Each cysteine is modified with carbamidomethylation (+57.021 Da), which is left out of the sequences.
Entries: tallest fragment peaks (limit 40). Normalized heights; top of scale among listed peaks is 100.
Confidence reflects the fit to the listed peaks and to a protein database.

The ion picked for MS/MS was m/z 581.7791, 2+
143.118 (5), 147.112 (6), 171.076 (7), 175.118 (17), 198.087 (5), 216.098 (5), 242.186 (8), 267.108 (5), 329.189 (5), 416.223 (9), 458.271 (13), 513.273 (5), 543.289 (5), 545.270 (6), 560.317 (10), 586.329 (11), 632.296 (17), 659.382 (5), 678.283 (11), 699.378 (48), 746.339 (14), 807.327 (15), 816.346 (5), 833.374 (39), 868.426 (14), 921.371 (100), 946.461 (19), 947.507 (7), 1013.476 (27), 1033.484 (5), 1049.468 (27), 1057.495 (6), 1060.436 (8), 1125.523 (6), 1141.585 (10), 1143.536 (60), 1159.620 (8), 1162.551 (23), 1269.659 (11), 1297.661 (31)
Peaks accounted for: y1 at 175.118, y5 at 678.283, y6 at 807.327, y7 at 921.371, y8 at 1049.468, b2 at 242.186, precursor at 1162.551
Sequence: LKNEMENER [0.95]
Mods: none | Molecular formula: C46H79N15O18S | Calculated mass: 1161.5448 Da | Error: -1.0 ppm | Bonds covered: 5 of 8 | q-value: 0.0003 | Protein: Cingulin-like protein 1 (CGNL1, Q0VF96) | Position in protein: 935-943 | Protein's organism: Homo sapiens
Probable co-eluting peptide: QSISNSESGPR/2 at m/z 581.28, with b2 at 216.098, y4 at 416.223, y5 at 545.270, y6 at 632.296, y7 at 746.339, y8 at 833.374, y9 at 946.461, y10 at 1033.484

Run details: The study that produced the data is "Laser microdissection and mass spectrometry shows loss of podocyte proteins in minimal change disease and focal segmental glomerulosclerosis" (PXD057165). Species: Homo sapiens. Sample conditions: material: kidney glomeruli (laser-microdissected, FFPE biopsy); clinical group: membranous nephropathy. Cleaved with trypsin. Source instrument: Q Exactive.